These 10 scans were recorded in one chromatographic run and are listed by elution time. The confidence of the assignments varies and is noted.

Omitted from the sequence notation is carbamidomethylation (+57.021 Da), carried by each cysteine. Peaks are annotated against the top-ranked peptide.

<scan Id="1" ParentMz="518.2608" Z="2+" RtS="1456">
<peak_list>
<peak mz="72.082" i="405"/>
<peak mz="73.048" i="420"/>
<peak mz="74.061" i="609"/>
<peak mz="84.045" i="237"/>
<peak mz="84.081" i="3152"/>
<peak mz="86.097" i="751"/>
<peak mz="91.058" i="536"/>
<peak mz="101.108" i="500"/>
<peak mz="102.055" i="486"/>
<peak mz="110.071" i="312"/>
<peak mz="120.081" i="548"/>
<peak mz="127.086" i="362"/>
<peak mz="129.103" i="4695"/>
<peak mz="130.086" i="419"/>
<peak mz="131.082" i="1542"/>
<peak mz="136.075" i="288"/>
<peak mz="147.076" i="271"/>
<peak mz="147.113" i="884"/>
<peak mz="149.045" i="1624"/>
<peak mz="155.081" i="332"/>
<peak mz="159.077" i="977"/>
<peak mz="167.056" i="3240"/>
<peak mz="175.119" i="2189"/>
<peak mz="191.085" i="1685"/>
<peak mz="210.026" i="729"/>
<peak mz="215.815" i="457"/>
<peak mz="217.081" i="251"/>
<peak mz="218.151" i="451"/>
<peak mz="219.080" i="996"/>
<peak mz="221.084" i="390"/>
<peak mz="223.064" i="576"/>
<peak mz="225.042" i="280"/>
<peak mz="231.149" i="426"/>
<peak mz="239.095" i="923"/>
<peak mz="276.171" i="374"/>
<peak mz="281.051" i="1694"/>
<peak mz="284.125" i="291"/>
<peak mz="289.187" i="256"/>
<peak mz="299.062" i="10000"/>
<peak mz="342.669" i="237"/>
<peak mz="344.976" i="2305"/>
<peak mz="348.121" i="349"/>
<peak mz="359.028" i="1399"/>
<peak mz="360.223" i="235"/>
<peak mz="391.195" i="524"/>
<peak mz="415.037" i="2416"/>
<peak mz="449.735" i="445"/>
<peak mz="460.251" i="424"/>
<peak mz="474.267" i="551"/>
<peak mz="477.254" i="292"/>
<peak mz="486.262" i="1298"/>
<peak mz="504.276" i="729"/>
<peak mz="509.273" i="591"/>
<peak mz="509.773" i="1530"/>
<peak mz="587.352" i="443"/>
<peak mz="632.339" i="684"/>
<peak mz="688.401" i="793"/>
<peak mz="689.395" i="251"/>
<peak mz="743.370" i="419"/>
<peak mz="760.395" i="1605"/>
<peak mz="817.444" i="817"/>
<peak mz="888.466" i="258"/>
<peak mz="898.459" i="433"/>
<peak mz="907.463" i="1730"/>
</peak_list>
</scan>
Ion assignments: imm T = 74.061; imm E-H2O = 84.045; imm K-NH3 = 84.081; imm L/I = 86.097; imm K = 101.108; imm E = 102.055; y1-H2O = 129.103; y1-NH3 = 130.086; y1 = 147.113; b2-CH4SO = 155.081; a2 = 191.085; y2 = 218.151; b2 = 219.080; b3-CH4SO = 284.125; y3 = 289.187; b3 = 348.121; y4 = 360.223; y5 = 474.267; p-CH4SO^2+ = 486.262; y6 = 587.352; y7 = 688.401; y8 = 817.444
Best candidate: M(ox)AETLNAAAK
P(correct): 0.90
Molecular formula: C42H74N12O16S | Order not shown by the fragments: M1-A2
Another precursor seems to contribute: KFQQLTDR (2+), giving y1 = 175.119; b2 = 276.171; y3 = 391.195; y4 = 504.276; y5 = 632.339; y6 = 760.395; y7 = 907.463

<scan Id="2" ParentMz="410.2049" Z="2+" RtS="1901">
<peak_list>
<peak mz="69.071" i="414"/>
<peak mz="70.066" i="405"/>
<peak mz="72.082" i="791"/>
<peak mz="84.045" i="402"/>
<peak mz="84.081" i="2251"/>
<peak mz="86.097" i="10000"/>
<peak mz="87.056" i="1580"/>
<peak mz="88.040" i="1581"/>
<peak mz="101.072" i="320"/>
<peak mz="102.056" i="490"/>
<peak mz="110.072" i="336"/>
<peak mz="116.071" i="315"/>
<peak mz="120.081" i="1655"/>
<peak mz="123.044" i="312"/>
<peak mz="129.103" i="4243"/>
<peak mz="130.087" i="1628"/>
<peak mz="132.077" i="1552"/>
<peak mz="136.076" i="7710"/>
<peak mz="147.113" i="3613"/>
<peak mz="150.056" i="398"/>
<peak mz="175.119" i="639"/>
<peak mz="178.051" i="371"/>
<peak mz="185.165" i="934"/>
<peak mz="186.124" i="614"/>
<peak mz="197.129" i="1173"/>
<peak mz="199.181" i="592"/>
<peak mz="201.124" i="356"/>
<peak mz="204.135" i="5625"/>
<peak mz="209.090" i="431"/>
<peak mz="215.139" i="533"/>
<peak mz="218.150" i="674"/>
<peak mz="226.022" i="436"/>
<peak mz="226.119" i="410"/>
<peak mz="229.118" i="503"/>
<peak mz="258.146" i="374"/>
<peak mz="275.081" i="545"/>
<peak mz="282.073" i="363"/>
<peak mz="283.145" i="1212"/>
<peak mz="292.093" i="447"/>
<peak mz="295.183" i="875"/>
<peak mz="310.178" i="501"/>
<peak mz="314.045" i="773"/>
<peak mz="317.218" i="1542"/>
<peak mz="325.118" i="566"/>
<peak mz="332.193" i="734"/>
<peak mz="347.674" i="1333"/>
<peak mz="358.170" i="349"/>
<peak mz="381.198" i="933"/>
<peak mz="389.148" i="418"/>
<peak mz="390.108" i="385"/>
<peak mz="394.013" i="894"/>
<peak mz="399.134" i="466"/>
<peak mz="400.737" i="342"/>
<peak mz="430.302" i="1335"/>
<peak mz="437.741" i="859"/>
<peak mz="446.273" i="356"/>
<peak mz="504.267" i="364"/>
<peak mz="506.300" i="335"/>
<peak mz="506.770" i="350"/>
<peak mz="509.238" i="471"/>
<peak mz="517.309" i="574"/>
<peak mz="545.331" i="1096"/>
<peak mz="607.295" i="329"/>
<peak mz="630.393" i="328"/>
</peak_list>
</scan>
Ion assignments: imm K-NH3 = 84.081; imm L/I = 86.097; a1 = 87.056; imm D = 88.040; y1-H2O = 129.103; y1-NH3 = 130.087; y1 = 147.113; y2-H2O = 186.124; y2 = 204.135; b2 = 275.081; y3 = 317.218; CDL internal = 389.148; b3 = 390.108; y4 = 430.302; y5 = 545.331
Best candidate: NCDLLGK
P(correct): 0.99
Molecular formula: C33H58N10O12S | Order not shown by the fragments: N1-C2

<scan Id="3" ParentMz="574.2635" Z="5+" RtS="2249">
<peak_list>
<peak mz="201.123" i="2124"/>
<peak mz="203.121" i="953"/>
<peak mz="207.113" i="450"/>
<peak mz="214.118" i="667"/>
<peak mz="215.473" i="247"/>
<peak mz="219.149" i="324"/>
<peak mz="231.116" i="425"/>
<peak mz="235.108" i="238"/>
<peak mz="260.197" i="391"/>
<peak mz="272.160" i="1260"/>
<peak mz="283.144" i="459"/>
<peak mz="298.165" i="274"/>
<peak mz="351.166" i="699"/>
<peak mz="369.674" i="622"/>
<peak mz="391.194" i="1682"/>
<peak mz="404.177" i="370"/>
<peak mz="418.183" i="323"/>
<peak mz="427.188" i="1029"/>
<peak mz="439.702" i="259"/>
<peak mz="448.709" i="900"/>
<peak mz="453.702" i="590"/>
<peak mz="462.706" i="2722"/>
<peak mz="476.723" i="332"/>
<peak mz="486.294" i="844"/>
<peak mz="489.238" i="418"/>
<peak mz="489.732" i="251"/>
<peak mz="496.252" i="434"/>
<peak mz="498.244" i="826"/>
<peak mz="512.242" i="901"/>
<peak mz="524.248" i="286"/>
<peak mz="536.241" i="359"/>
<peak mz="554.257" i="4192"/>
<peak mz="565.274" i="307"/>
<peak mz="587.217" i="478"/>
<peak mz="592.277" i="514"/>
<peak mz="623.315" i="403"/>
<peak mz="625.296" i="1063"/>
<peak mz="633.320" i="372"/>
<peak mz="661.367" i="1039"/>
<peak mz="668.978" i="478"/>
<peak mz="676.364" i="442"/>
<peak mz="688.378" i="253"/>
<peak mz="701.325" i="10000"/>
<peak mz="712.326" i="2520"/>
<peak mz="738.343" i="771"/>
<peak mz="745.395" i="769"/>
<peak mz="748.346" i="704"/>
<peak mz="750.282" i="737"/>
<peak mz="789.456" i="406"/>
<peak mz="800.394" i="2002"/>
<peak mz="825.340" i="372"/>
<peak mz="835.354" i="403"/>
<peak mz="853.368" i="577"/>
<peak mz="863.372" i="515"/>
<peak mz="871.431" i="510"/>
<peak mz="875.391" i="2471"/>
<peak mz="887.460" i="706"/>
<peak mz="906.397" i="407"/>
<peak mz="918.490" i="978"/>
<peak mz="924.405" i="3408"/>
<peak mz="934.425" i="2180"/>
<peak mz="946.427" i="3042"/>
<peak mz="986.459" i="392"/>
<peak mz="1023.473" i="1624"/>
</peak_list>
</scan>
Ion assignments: y6^2+ = 351.166; b5 = 587.217; y16^3+ = 592.277; y17^3+ = 625.296; y18^3+ = 668.978; y6 = 701.325; b6 = 750.282; b7 = 863.372
Best candidate: NHDGYYLMVEAGRVDHATHAGNM(ox)HR
P(correct): 0.50
Next best: NHDGYYLM(ox)VEAGRVDHATHAGNMHR (0.40)
Another precursor seems to contribute: SLAYSETYGR (2+), giving b2 = 201.123; b3 = 272.160; y4 = 496.252; y6 = 712.326; y7 = 875.391; y8 = 946.427

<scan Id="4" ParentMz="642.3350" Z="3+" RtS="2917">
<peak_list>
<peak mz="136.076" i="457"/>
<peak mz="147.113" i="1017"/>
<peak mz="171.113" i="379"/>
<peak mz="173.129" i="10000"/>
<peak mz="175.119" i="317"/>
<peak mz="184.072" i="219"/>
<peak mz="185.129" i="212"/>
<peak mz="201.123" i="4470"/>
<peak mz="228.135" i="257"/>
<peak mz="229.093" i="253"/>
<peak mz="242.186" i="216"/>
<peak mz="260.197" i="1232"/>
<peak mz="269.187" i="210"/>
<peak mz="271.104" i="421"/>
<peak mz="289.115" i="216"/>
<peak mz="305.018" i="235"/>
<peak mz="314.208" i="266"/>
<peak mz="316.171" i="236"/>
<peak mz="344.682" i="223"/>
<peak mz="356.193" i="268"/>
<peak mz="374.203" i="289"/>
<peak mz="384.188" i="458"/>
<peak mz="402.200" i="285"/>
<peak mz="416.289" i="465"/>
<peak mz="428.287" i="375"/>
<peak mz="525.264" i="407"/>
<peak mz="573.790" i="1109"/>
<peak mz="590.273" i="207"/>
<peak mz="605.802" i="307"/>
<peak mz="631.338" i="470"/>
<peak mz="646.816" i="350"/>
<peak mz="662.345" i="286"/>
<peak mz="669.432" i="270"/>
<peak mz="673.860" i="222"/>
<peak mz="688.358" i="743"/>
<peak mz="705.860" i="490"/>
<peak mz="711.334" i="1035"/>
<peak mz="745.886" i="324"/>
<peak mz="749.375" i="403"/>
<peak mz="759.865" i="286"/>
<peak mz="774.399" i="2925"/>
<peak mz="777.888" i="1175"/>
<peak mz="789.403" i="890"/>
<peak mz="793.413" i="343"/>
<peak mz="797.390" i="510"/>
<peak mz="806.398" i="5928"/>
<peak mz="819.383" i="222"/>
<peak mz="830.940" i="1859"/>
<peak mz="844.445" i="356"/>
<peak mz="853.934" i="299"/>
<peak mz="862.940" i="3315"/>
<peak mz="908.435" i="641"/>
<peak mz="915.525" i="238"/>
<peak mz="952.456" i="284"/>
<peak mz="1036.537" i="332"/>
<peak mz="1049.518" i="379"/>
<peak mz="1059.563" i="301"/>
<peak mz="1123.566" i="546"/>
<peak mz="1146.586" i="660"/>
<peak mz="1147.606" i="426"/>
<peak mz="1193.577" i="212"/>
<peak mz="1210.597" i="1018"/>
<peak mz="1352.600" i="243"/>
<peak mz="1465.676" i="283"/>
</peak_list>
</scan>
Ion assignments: y1 = 147.113; IG internal = 171.113; a2 = 173.129; b2 = 201.123; IGG internal = 228.135; y2-H2O = 242.186; y2 = 260.197; GGSS internal = 289.115; b3 = 314.208; y4 = 416.289; y11^2+ = 605.802; y12^2+ = 662.345; y13-CH4SO^2+ = 673.860; y13^2+ = 705.860; y15-CH4SO^2+ = 745.886; y14^2+ = 749.375; y16-CH4SO^2+ = 774.399; y15^2+ = 777.888; y7 = 793.413; y16-H2O^2+ = 797.390; y16^2+ = 806.398; y17-CH4SO^2+ = 830.940; y8-CH4SO = 844.445; y17-H2O^2+ = 853.934; y17^2+ = 862.940; y8 = 908.435; y9 = 1036.537; y10-CH4SO = 1059.563; y10 = 1123.566; y11-NH3 = 1193.577; y11 = 1210.597
Best candidate: SLIGGSSLSSKDTM(ox)EGVLK
P(correct): 0.99
Molecular formula: C80H141N21O31S | Order not shown by the fragments: S1-L2, T13-E15, G16-V17

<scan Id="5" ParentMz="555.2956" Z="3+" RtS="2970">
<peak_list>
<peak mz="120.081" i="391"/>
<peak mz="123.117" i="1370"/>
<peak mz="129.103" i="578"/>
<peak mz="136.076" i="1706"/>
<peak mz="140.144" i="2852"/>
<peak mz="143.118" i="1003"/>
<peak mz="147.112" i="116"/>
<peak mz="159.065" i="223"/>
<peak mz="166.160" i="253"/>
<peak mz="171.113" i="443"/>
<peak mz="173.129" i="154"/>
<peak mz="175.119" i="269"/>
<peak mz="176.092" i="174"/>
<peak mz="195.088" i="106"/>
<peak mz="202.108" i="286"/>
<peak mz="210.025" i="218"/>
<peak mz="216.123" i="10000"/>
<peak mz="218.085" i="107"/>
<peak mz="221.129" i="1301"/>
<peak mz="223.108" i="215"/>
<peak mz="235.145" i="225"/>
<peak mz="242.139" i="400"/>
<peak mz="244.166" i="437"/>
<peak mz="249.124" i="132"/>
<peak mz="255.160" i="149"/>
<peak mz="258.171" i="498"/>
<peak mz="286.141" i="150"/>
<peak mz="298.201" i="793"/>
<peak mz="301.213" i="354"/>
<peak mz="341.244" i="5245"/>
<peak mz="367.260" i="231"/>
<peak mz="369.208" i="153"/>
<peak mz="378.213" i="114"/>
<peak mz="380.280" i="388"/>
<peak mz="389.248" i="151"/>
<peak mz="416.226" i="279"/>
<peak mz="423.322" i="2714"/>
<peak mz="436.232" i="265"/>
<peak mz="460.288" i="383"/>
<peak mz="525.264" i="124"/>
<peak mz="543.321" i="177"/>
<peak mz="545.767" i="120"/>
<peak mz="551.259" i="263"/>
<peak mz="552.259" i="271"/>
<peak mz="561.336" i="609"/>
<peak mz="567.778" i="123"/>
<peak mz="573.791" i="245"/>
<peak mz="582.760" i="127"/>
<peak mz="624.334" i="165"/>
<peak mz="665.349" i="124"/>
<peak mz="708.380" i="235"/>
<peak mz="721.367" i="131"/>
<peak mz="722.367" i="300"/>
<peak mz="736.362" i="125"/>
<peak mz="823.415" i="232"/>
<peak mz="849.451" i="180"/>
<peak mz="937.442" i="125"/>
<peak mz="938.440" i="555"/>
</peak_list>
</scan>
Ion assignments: imm F = 120.081; y1-H2O = 129.103; imm Y = 136.076; y1 = 147.112; a2 = 221.129; y2 = 244.166; b2 = 249.124; y12^2+ = 624.334; y14^2+ = 708.380
Best candidate: TFPAKEGGYAVADLPK
P(correct): 0.90
Molecular formula: C77H118N18O23 | Order not shown by the fragments: T1-F2, P3-A4, K5-L14

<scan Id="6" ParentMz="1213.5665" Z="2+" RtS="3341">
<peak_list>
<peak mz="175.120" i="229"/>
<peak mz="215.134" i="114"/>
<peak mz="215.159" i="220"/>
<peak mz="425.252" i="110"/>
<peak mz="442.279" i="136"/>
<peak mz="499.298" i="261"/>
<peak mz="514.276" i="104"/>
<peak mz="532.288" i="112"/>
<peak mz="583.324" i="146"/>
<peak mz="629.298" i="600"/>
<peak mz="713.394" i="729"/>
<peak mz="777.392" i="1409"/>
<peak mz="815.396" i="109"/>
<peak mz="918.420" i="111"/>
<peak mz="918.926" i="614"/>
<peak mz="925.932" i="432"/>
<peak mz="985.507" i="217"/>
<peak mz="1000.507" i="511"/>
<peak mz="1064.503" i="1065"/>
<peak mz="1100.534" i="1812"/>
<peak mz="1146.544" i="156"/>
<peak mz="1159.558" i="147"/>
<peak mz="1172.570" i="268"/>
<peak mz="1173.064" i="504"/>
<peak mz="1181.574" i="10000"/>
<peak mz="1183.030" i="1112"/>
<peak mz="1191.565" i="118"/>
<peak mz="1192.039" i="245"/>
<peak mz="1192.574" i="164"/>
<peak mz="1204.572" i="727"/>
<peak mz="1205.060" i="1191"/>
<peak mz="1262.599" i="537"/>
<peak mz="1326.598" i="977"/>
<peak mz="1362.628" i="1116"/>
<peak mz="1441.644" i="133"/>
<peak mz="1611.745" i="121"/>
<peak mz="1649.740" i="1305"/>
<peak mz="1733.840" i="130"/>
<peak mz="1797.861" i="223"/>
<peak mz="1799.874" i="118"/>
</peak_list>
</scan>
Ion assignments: y1 = 175.120; y4-NH3 = 425.252; y4 = 442.279; b5 = 514.276; b6 = 629.298; y7-CH4SO = 713.394; y7 = 777.392; b8 = 815.396; b10 = 985.507; y10-CH4SO = 1000.507; y10 = 1064.503; b11 = 1100.534; p-CH4SO^2+ = 1181.574; p-H2O^2+ = 1204.572; p-NH3^2+ = 1205.060; y12-CH4SO = 1262.599; y12 = 1326.598; b13 = 1362.628; y13 = 1441.644; y15 = 1611.745; b16 = 1649.740; y17-CH4SO = 1733.840; y17 = 1797.861
Best candidate: VNSGRDSVAVDFDTADSTM(ox)GPLR
P(correct): 0.90
Molecular formula: C99H160N30O39S | Order not shown by the fragments: V1-R5, S7-V8, A9-V10, F12-D13, T14-D16, S17-M19, G20-L22

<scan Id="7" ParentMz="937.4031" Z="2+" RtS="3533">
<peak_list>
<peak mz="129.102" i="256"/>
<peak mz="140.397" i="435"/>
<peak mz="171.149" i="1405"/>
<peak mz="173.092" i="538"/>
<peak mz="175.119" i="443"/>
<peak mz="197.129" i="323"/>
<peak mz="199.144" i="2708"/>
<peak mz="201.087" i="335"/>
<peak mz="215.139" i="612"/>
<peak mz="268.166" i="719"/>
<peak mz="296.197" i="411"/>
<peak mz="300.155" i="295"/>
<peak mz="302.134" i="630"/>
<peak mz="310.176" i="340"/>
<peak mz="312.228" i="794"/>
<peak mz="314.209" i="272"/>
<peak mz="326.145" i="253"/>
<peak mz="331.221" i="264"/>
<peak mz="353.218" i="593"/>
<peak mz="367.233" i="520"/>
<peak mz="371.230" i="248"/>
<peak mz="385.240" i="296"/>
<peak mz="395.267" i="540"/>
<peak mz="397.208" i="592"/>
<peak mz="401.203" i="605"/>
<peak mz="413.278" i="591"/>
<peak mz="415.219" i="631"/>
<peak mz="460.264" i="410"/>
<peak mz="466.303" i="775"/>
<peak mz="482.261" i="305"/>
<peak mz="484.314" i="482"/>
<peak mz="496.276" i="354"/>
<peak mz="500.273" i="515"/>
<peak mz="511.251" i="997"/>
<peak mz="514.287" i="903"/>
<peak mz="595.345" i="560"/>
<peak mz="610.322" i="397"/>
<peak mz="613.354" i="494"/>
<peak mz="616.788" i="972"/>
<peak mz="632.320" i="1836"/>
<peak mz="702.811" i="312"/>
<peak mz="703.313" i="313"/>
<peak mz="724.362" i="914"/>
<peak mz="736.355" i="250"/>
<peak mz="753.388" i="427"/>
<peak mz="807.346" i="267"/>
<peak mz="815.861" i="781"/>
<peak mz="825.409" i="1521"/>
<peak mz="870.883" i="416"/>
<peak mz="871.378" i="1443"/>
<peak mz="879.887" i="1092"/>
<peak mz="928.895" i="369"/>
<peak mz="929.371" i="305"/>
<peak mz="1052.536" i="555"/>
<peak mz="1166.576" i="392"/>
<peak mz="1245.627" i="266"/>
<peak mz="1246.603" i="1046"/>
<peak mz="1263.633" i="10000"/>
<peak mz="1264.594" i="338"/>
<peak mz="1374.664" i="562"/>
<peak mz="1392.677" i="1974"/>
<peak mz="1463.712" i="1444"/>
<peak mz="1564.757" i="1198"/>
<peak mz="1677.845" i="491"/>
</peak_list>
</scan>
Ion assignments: y1 = 175.119; y2 = 331.221; y3 = 460.264; y9^2+ = 616.788; y11^2+ = 702.811; y11^2+ isotope = 703.313; y13-NH3^2+ = 807.346; y13^2+ = 815.861; y14-H2O^2+ = 870.883; y14-NH3^2+ = 871.378; y14^2+ = 879.887; p-NH3^2+ = 928.895
Best candidate: DQPEGDFFAEYDERR
P(correct): 0.90
Molecular formula: C81H112N22O30 | Order not shown by the fragments: P3-E4, G5-D6, F7-D12

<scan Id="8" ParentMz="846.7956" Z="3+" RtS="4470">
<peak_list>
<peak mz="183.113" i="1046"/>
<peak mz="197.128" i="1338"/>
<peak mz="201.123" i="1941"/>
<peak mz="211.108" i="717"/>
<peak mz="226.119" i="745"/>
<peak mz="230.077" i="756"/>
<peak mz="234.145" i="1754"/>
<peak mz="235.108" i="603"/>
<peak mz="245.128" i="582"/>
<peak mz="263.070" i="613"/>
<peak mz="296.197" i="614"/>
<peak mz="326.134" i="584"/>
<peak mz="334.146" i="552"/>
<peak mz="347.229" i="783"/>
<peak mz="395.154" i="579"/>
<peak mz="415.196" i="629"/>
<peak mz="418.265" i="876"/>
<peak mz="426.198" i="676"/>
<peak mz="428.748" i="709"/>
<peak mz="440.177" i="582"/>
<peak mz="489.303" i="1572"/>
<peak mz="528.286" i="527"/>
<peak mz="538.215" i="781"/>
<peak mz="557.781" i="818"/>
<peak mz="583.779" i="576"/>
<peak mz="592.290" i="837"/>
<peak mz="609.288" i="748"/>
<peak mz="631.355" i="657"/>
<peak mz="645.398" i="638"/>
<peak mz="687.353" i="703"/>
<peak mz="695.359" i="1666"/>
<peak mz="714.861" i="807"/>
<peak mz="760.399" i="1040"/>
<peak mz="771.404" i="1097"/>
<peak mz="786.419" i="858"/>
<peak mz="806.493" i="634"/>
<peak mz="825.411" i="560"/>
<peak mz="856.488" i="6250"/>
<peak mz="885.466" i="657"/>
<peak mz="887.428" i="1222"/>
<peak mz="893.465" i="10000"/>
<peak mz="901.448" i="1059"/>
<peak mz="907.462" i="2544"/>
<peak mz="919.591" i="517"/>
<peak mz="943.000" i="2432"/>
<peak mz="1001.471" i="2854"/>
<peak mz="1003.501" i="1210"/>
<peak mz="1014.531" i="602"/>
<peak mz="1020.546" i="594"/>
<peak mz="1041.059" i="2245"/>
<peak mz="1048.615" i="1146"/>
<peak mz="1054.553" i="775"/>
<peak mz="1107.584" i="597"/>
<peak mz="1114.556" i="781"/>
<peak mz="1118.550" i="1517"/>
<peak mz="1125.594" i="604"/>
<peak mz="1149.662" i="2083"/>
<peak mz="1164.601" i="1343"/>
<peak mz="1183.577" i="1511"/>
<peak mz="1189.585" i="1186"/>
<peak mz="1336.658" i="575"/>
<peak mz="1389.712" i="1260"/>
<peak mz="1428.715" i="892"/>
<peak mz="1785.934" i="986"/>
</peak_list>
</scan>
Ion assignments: y6 = 631.355; y13^2+ = 695.359; y7 = 760.399; b8 = 806.493; y8 = 907.462; y9 = 1020.546; b10 = 1048.615; y10 = 1107.584; b11 = 1149.662; y11 = 1164.601; y13 = 1389.712
Best candidate: SPLGRVPVLETPQGSIFESNAIAR
P(correct): 0.85
Next best: another sequence or form (0.15)
Molecular formula: C112H184N32O35 | Order not shown by the fragments: S1-V8, L9-E10, P12-Q13, S19-R24

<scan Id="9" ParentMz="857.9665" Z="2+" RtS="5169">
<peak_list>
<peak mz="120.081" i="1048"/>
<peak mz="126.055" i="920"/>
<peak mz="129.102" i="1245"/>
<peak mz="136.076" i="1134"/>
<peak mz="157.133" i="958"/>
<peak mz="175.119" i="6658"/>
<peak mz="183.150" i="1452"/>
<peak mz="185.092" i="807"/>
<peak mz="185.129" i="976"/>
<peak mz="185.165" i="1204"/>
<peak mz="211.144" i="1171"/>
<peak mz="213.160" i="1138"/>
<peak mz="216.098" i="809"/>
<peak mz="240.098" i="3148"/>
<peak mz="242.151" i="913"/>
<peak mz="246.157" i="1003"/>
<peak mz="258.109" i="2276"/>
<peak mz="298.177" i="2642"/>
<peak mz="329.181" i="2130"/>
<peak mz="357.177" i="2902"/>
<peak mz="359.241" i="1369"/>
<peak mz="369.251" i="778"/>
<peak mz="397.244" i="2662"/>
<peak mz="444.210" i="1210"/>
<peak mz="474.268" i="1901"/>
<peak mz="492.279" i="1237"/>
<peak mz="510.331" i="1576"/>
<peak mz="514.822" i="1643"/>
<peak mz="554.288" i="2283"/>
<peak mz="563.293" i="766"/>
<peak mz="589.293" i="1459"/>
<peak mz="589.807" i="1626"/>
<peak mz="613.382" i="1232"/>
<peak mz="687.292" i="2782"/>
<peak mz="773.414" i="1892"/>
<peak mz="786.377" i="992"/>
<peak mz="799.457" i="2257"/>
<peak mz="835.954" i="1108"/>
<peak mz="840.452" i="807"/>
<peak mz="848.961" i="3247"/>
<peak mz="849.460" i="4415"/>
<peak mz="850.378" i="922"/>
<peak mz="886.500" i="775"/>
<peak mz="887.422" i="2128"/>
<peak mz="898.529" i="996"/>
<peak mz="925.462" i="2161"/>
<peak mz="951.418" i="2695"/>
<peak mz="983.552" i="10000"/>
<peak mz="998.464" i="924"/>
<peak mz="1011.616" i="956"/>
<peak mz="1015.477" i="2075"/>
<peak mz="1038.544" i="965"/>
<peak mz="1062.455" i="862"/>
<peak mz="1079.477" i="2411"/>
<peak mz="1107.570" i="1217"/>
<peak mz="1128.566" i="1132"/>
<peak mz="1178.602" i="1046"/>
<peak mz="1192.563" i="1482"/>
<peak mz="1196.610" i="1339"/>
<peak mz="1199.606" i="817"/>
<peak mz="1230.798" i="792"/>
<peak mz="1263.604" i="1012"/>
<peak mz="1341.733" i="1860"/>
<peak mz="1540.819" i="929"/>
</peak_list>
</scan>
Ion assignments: y1 = 175.119; b2-H2O = 240.098; b2 = 258.109; a3 = 329.181; b3 = 357.177; b4 = 444.210; y8^2+ = 514.822; y5-NH3 = 613.382; b6 = 687.292; y6-NH3 = 799.457; p-H2O^2+ = 848.961; p-NH3^2+ = 849.460; y7-NH3 = 898.529; y8-NH3 = 1011.616; y11-NH3 = 1341.733; b13 = 1540.819
Best candidate: (ac)-TNVSNELVWSLVRR
P(correct): 0.90
Molecular formula: C75H123N23O23 | Order not shown by the fragments: T1-N2, N5-E6, L7-R13
Another precursor seems to contribute: SPLVIGADGDISALAIQTNM(ox)DDLAR (3+), giving b2 = 185.092; y2 = 246.157; b3 = 298.177; y3 = 359.241; b4 = 397.244; y4 = 474.268; b5 = 510.331; y5 = 589.293; y7 = 850.378; b10 = 925.462; y8 = 951.418; b11 = 1038.544; y9 = 1079.477; y10 = 1192.563; b13 = 1196.610; y11 = 1263.604

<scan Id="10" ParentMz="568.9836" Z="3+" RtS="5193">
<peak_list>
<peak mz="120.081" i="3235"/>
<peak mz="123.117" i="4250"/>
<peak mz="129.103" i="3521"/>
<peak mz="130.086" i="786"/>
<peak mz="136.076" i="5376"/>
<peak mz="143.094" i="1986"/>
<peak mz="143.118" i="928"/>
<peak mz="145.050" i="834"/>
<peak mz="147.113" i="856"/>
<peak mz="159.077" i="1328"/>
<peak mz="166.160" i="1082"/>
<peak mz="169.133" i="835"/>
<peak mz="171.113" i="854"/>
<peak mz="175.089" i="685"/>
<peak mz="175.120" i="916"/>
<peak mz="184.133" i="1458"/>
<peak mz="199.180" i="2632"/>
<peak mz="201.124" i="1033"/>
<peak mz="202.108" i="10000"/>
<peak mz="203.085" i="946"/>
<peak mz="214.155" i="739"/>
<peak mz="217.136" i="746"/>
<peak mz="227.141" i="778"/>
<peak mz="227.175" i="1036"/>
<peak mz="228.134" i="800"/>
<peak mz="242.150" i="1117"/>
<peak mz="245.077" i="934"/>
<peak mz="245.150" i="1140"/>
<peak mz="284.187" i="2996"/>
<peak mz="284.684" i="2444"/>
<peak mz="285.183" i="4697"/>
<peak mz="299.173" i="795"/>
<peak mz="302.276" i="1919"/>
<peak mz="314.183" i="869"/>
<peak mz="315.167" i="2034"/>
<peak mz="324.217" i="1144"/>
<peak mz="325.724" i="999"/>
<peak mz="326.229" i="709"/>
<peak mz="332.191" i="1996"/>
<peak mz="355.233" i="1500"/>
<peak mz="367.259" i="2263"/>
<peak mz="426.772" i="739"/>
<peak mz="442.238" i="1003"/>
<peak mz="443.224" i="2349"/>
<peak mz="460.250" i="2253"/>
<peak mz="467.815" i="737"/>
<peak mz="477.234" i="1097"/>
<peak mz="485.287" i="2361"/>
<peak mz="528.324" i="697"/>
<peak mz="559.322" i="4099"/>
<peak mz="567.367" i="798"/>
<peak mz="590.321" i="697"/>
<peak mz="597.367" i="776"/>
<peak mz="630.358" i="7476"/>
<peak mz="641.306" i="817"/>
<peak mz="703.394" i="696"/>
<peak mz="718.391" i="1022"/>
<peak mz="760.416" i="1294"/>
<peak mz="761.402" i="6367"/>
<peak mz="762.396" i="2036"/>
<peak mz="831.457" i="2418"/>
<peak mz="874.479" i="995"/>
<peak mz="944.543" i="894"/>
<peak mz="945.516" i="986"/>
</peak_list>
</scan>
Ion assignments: y1-H2O = 129.103; y1-NH3 = 130.086; imm Y = 136.076; y1 = 147.113; a2 = 199.180; b2 = 227.175; AVQ internal = 299.173; y3-H2O = 314.183; y3-NH3 = 315.167; y3 = 332.191; b3 = 355.233; y4-H2O = 442.238; y4-NH3 = 443.224; y4 = 460.250; IEYA internal = 477.234; y5 = 559.322; b5 = 597.367; y6 = 630.358; b6 = 760.416; y7 = 761.402; b7 = 831.457; y8 = 874.479; b8 = 944.543; y9 = 945.516
Best candidate: LLQIEYALMAVQQGK
P(correct): 0.99
Molecular formula: C77H129N19O22S | Order not shown by the fragments: I4-E5, Q13-G14

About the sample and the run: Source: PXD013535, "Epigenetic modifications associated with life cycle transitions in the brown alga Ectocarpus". Sample from Ectocarpus siliculosus. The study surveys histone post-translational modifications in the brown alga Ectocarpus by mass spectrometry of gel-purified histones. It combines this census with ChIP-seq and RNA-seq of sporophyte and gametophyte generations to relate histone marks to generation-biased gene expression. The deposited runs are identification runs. Protease: trypsin. MS2 spectra: HCD, acquired on Q Exactive HF-X.